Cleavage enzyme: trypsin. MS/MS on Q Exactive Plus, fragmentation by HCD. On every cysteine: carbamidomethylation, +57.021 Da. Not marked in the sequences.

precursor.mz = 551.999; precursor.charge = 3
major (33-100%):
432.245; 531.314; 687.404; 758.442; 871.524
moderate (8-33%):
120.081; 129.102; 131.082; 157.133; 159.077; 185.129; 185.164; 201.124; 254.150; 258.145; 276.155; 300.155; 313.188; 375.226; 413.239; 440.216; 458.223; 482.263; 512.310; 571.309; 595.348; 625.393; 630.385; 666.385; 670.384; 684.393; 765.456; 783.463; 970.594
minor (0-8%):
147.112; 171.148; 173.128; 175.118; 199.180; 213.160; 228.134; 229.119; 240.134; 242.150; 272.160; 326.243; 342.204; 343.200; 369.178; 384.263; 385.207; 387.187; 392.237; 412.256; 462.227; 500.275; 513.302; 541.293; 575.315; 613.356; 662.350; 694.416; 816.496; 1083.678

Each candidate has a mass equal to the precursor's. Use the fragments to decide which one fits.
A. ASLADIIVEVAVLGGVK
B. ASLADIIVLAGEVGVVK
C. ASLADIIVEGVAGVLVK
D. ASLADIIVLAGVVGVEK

Select D (ASLADIIVLAGVVGVEK). The b and y ions that match come to 11 for A, 15 for B, 11 for C and 18 for D.

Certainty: 99%
Assigned peaks: {"y1-H2O": 129.102, "a2": 131.082, "y1": 147.112, "internal-LA-CO": 157.133, "b2": 159.077, "internal-SL-CO": 173.128, "internal-LA": 185.129, "internal-IV-CO": 185.164, "internal-SL": 201.124, "internal-IV": 213.160, "internal-AGV": 228.134, "internal-DI": 229.119, "internal-LAG": 242.150, "b3-H2O": 254.150, "y2-H2O": 258.145, "b3": 272.160, "y2": 276.155, "internal-LAD": 300.155, "internal-GVVG": 313.188, "internal-IIV": 326.243, "internal-DII": 342.204, "b4": 343.200, "y3": 375.226, "internal-VGVE": 385.207, "internal-SLAD": 387.187, "internal-LADI": 413.239, "y4": 432.245, "b5-H2O": 440.216, "b5": 458.223, "y5-H2O": 513.302, "y5": 531.314, "b6": 571.309, "y6-NH3": 613.356, "y6": 630.385, "b7-H2O": 666.385, "y7-NH3": 670.384, "b7": 684.393, "y7": 687.404, "y8": 758.442, "b8-H2O": 765.456, "b8": 783.463, "y9": 871.524, "y10": 970.594, "y11": 1083.678}